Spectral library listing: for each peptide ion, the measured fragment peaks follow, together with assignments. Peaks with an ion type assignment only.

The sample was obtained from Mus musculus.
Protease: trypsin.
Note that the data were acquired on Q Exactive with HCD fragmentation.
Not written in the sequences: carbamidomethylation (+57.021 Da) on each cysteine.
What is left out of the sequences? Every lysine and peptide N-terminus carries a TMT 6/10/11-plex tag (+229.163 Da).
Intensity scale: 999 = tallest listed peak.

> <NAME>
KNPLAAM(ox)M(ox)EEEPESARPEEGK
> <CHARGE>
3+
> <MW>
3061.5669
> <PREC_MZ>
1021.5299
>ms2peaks
230.170:999 [tag ion]
376.276:80 [y1+]
433.296:573 [y2+]
491.826:337 [b5++]
508.291:93 [y7++]
551.805:251 [y8++]
552.307:339 [y8++ 13C]
559.432:98 [a1+]
562.339:365 [y3+]
587.429:333 [b1+]
664.854:683 [y10++]
701.473:554 [b2+]
788.434:475 [y5+]
911.605:85 [b4+]
982.644:121 [b5+]
983.649:148 [b5+ 13C]
1000.196:375 [precursor-CH4SO+++]
1053.673:105 [b6+]
Match confidence: 0.99

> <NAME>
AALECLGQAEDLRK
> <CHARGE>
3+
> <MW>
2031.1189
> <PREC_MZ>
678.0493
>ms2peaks
133.043:70 [immonium C(cam)]
230.171:999 [tag ion]
270.193:54 [int LR]
273.213:118 [a1+]
301.208:231 [b1+]
323.234:779 [y3++]
344.249:58 [a2+]
372.245:251 [b2+]
376.276:362 [y1+]
380.749:50 [y4++]
457.334:40 [a3+]
485.329:187 [b3+]
515.353:39 [y2-NH3+]
573.330:41 [y8++]
614.372:247 [b4+]
628.435:70 [y3-NH3+]
645.461:164 [y3+]
709.886:52 [y10++]
743.461:36 [y4-NH3+]
746.407:62 [a5+]
774.403:211 [b5+]
830.949:33 [y12++]
866.468:68 [y13++]
887.487:63 [b6+]
944.507:63 [b7+]
960.564:32 [y6+]
1072.563:47 [b8+]
1145.648:59 [y8+]
1387.673:78 [b11+]
Match confidence: 0.99

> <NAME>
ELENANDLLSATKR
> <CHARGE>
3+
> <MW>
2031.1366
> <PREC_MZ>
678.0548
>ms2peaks
112.088:49 [immonium R-NH3]
175.119:267 [y1+]
230.171:999 [tag ion]
331.218:133 [a1+]
359.213:244 [b1+]
396.251:48 [y5++]
472.296:119 [b2+]
509.336:336 [y7++]
573.346:48 [a3+]
601.337:149 [b3+]
672.049:47 [precursor-H2O+++]
704.461:61 [y4+]
715.381:160 [b4+]
774.470:75 [y5-NH3+]
786.421:52 [b5+]
791.495:128 [y5+]
837.476:54 [y13++]
904.579:65 [y6+]
1015.492:249 [b7+]
Match confidence: 0.99